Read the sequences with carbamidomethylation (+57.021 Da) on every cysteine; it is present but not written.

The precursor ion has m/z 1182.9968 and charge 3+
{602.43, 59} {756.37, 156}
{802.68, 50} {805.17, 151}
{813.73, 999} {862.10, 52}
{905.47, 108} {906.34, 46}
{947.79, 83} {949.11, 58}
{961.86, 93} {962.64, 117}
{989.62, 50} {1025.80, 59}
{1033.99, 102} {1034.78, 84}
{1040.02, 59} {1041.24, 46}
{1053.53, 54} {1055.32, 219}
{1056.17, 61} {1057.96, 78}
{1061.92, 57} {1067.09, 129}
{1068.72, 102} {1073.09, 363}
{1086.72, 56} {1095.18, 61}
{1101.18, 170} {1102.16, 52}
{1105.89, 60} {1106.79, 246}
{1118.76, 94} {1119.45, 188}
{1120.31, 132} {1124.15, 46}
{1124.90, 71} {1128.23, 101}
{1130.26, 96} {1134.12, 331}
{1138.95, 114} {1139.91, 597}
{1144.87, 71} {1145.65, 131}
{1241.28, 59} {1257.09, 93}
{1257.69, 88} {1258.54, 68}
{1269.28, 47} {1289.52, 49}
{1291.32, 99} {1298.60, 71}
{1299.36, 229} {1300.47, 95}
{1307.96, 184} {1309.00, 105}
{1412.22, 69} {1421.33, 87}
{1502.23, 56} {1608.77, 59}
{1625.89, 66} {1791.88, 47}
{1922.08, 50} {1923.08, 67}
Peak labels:
* 756.37 = b13 2+
* 813.73 = b14 2+
* 905.47 = b16 2+ or y15 2+
* 961.86 = y16 2+ or b17 2+
* 1055.32 = b18 2+
* 1073.09 = b27 3+
* 1119.45 = b19 2+
* 1144.87 = y29 3+
* 1145.65 = y10-H2O
* 1257.09 = b21 2+
* 1289.52 = y22 2+
* 1307.96 = b22 2+
* 1625.89 = b14
* 1922.08 = y16
* 1923.08 = b17
Putative peptide: DKLKAERERGITIDIALWKFETPKYNVTVI
Reliability: 90%
Mods: none
Chemical formula: C163H264N42O46
Calculated mass: 3545.9610 Da
Error: +2.1 ppm
Matched intensity: 37%
Bond coverage: 10 of 29
Precursor neutral mass: 3545.969 Da
Order not shown by the fragments: K2-E8, R9-I13, I15-L17, F20-E21, P23-V27, T28-I30

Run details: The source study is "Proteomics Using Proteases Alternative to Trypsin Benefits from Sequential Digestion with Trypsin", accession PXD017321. The sample derives from Schizosaccharomyces pombe OY26. Recorded for this sample: strain: oy26; material: whole cell lysate; extract: in-gel digest with AspN. Protease for the digest: Asp-N. Run on LTQ Orbitrap Elite, fragmented with CID. The fragment scans are low resolution (about ±0.5 m/z).